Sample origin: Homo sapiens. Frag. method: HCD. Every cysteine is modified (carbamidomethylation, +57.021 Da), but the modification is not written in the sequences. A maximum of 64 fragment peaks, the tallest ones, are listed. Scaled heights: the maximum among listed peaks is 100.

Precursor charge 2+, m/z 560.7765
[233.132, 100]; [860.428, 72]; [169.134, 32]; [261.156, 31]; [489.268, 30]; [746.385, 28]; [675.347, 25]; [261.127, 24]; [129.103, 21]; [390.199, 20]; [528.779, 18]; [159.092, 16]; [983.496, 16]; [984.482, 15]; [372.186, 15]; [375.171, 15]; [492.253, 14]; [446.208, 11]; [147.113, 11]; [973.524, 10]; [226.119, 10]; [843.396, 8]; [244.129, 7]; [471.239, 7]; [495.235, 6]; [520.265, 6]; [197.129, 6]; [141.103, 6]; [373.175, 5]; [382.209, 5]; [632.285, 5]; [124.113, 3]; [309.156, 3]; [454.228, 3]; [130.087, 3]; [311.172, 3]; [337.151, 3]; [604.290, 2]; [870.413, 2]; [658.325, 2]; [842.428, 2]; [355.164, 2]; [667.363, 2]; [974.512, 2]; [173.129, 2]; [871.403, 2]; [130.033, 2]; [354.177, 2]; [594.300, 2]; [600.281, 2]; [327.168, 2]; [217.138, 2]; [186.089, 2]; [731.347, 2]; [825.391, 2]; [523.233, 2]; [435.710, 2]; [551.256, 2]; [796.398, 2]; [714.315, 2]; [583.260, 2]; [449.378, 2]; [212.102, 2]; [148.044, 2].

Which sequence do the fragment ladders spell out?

The precursor has m/z 560.7765 and charge 2+, which gives a neutral mass of 1119.538 Da.

From the C-terminus, the y series, with water plus one proton (19.018) as its origin:
y1 147.113: +128.095 = K
y2 261.156: +114.043 = N
y3 390.199: +129.043 = E
y4 489.268: +99.069 = V
y5 675.347: +186.079 = W
y6 746.385: +71.038 = A
y7 860.428: +114.043 = N
Final y -> MH+: 260.12 = possibly L/I + M(+15.99), or P + Y

Start at 1.007 (a proton) and follow the b series from the N-terminus:
b2 261.127: +260.120 = possibly L/I + M(+15.99), or P + Y
b3 375.171: +114.044 = N
b4 446.208: +71.037 = A
b5 632.285: +186.077 = W

Sequence with mass gaps: <gap 260.120>NAWVENK.

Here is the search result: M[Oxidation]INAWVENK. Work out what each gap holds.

Gap 260.120 -> M[Oxidation]I (260.119)
Peptide mass: 1119.538 Da (calculated).

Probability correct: 99%
Fragment assignments: 129.103 is y1-18 | 130.087 is y1-17 | 147.113 is y1 | 159.092 is immonium W | 186.089 is internal NA | 197.129 is b2-64 | 233.132 is a2 | 244.129 is y2-17 | 261.127 is b2 | 261.156 is y2 | 311.172 is b3-64 | 372.186 is y3-18 | 373.175 is y3-17 | 375.171 is b3 | 382.209 is b4-64 | 390.199 is y3 | 446.208 is b4 | 471.239 is internal NAWV | 489.268 is y4 | 528.779 is prec-64(2+) | 604.290 is a5 | 632.285 is b5 | 658.325 is y5-17 | 675.347 is y5 | 746.385 is y6 | 796.398 is b7-64 | 843.396 is y7-17 | 860.428 is y7